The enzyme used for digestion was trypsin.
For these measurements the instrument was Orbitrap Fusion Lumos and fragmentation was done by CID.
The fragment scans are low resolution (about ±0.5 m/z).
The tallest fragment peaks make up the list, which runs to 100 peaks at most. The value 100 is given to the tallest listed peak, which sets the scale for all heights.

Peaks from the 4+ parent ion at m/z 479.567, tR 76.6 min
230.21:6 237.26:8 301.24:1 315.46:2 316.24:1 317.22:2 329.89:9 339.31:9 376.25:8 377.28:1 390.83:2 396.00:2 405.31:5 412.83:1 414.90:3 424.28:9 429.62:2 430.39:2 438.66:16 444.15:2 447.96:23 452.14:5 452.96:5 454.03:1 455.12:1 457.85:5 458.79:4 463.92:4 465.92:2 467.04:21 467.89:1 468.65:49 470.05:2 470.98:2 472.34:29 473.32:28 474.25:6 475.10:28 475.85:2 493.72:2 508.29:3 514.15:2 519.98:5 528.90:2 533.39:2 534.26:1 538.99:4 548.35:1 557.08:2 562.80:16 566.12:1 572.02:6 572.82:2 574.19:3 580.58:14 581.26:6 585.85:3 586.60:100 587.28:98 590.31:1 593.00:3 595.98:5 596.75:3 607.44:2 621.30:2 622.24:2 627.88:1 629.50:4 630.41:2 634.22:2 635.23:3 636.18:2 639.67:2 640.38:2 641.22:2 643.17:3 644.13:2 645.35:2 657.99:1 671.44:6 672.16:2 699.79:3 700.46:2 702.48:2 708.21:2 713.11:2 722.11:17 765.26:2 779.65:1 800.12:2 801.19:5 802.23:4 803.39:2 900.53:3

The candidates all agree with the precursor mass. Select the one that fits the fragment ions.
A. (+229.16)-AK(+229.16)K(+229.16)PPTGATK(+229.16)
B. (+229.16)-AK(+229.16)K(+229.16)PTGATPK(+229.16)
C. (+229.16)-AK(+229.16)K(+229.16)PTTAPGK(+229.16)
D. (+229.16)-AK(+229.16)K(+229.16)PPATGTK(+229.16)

B
Matched b and y ions per candidate: 13 for A, 24 for B, 16 for C and 15 for D.

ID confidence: almost certain, 99%
Fragment annotation: {"376.25": "y(1)", "900.53": "y(7)", "629.50": "y(8)^2", "329.89": "b(2)^2", "424.28": "b(6)^3", "671.44": "b(7)^2", "447.96": "b(7)^3", "722.11": "b(8)^2", "475.10": "prec-H2O^4", "377.28": "y(1) isotope"}